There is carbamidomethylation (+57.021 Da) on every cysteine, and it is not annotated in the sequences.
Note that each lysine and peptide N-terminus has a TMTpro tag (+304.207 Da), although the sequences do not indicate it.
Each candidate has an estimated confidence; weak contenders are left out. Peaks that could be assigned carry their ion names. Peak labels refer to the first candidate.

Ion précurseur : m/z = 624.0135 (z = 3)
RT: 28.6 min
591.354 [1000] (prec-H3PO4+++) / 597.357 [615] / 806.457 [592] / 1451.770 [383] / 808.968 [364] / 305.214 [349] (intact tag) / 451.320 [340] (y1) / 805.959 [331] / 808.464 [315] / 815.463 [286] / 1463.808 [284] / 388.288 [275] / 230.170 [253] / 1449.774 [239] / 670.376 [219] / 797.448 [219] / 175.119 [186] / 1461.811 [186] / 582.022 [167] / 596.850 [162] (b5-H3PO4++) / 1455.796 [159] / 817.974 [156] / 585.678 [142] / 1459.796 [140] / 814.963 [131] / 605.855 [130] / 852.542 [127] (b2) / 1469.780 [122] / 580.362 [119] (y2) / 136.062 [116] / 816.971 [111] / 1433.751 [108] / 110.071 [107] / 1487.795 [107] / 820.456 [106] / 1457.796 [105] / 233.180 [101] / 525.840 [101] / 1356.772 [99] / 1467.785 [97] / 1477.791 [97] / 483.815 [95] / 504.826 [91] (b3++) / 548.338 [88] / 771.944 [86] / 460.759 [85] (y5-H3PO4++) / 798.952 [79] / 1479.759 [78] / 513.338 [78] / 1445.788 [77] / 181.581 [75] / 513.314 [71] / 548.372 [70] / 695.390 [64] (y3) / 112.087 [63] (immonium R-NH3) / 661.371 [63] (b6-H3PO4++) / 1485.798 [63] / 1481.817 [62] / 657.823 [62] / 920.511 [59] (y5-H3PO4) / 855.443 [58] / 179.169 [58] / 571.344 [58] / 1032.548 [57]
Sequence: KDRS[Phospho]DEK, probability 0.99
PTMs: phosphorylation on S4 | Calculated mass: 1869.0179 Da | Precursor mass error: +0.4 ppm | Intensity explained: 23% | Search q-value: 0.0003 | Precursor neutral mass: 1869.019 Da | Order taken from the database: K1-D2

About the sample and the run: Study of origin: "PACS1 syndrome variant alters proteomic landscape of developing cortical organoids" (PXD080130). The sample is from Homo sapiens. Recorded for this sample: material: cortical organoids. Proteolysis was carried out with trypsin. Setup: Orbitrap Fusion Lumos, HCD.